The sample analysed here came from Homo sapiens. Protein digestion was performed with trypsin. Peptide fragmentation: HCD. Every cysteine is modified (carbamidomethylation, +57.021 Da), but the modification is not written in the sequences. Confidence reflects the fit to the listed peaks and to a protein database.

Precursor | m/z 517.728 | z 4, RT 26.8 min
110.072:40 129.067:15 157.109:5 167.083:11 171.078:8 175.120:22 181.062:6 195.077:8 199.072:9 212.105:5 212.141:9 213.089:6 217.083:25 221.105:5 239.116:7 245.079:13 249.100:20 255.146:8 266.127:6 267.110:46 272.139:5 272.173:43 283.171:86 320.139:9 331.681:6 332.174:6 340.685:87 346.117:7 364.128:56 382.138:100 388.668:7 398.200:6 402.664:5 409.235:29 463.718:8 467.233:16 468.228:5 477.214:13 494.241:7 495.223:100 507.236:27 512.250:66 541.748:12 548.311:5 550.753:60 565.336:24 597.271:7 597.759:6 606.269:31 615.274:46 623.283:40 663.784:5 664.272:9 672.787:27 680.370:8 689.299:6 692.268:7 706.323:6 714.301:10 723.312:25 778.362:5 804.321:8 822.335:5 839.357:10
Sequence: HEDLQTDESSMDDRHPR (99%)
Intensity explained: 83%; Cleavages seen: 15 of 16; Protein match: Ran-binding protein 10 (RANBP10, Q6VN20); Protein's organism: Homo sapiens; Measured neutral mass: 2066.883 Da
Ion assignments:
110.072 40 Imm-H
129.067 15 none
157.109 5 y1-18
167.083 11 none
171.078 8 none
175.120 22 y1
181.062 6 none
195.077 8 none
199.072 9 int TD-18
212.105 5 none
212.141 9 none
213.089 6 none
217.083 25 int TD
221.105 5 none
239.116 7 a2
245.079 13 int ED
249.100 20 b2-18
255.146 8 y2-17
266.127 6 none
267.110 46 b2
272.139 5 int DR
272.173 43 y2
283.171 86 y4^2+
320.139 9 none
331.681 6 y5-18^2+
332.174 6 y5-17^2+
340.685 87 y5^2+
346.117 7 none
364.128 56 b3-18
382.138 100 b3
388.668 7 none
398.200 6 y6^2+
402.664 5 none
409.235 29 y3
463.718 8 y7^2+
467.233 16 none
468.228 5 none
477.214 13 b4-18
494.241 7 none
495.223 100 b4
507.236 27 y8^2+
512.250 66 none
541.748 12 y9-18^2+
548.311 5 y4-17
550.753 60 y9^2+
565.336 24 y4
597.271 7 none
597.759 6 none
606.269 31 y10-18^2+
615.274 46 y10^2+
623.283 40 b5
663.784 5 y11-18^2+
664.272 9 y11-17^2+
672.787 27 y11^2+
680.370 8 y5
689.299 6 none
692.268 7 none
706.323 6 b6-18
714.301 10 y12-18^2+
723.312 25 y12^2+
778.362 5 y6-17
804.321 8 none
822.335 5 b7-17
839.357 10 b7